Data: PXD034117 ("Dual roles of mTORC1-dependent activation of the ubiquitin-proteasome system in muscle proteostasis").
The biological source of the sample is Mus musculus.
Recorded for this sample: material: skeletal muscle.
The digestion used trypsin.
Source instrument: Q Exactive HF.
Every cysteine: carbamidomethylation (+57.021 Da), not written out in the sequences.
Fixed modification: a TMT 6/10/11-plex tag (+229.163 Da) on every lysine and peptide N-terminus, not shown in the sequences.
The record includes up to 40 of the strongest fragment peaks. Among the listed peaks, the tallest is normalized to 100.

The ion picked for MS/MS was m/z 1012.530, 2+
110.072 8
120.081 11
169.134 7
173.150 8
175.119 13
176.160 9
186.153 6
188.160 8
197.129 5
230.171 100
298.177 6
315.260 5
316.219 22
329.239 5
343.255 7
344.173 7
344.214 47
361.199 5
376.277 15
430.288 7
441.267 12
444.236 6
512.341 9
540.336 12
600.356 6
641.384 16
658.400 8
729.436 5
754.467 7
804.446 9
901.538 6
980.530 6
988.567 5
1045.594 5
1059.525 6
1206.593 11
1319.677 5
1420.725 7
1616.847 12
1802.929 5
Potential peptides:
  NPVTIFSLATNEM(ox)WR (prob. 99%)
Molecular formula: C88[13C]4H143N22[15N]O26S | Bonds covered: 9 of 14 | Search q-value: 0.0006 | From protein: Single-stranded DNA-binding protein, mitochondrial (Ssbp1, Q9CYR0) | Location: 52-66 | Species: Mus musculus | Measured neutral mass: 2023.045 Da
Matched peaks:
Imm-F 120.081
y1 175.119
intact tag 230.171
int PVT 298.177
a1 316.219
y2-NH3 344.173
b1 344.214
y2 361.199
b2 441.267
y3-CH4SO 444.236
a3 512.341
b3 540.336
b4 641.384
b5 754.467
b6 901.538
parent-CH4SO++ 980.530
b7 988.567
y9-CH4SO 1059.525
y10-CH4SO 1206.593
y11-CH4SO 1319.677
y12-CH4SO 1420.725
y14-CH4SO 1616.847